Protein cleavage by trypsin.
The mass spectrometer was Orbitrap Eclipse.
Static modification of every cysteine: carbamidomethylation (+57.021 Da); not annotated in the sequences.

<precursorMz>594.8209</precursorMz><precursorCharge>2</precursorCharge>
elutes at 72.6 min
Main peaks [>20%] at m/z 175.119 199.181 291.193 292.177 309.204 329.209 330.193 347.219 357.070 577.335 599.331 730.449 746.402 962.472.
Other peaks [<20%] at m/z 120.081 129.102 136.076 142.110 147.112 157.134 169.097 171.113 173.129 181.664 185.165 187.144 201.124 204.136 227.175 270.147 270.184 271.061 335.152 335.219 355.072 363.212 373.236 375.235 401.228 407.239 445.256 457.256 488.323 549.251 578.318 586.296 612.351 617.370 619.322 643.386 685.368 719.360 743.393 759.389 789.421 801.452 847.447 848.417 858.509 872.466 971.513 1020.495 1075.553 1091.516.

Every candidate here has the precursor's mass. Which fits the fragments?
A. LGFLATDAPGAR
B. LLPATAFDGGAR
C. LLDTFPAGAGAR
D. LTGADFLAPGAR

C, peptide LLDTFPAGAGAR. Compare the matched b and y ions: 5 for A, 4 for B, 7 for C and 3 for D.

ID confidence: confident, 99%
What each peak is: 599.331 is y7 | 962.472 is y10 | 199.181 is a2 | 746.402 is y8 | 175.119 is y1 | 120.081 is imm(F) | 847.447 is y9 | 227.175 is b2 | 1075.553 is y11